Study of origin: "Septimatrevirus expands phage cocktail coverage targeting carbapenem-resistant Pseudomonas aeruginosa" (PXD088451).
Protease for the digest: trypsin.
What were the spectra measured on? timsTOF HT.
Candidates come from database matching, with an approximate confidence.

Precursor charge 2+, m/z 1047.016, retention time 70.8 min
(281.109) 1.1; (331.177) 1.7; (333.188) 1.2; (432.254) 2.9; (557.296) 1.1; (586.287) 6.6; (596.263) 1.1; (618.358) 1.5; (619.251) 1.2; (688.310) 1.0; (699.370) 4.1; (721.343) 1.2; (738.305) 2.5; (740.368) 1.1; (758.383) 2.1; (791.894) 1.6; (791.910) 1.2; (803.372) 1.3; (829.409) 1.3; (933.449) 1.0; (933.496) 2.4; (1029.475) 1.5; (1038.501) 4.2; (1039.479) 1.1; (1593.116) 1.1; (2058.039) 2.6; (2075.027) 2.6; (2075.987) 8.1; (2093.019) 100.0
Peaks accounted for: 333.188 = y3, 432.254 = y4, 586.287 = b6, 618.358 = y6, 699.370 = b7, 933.496 = y9, 1029.475 = b10, 1038.501 = precursor-NH3++, 2093.019 = precursor
Top hit: LDSGNVISDQMLDSSVVSAR
Probability: 0.90
Modifications: none; Theoretical neutral mass: 2092.0106 Da; Share of listed intensity explained: 78%; Backbone bonds with an ion: 7 of 19; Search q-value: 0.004; Observed mass: 2092.017 Da; Specificity: one end was not made by the enzyme; Order not shown by the fragments: L1-V6, S8-Q10, L12-S14, S15-V16, S18-R20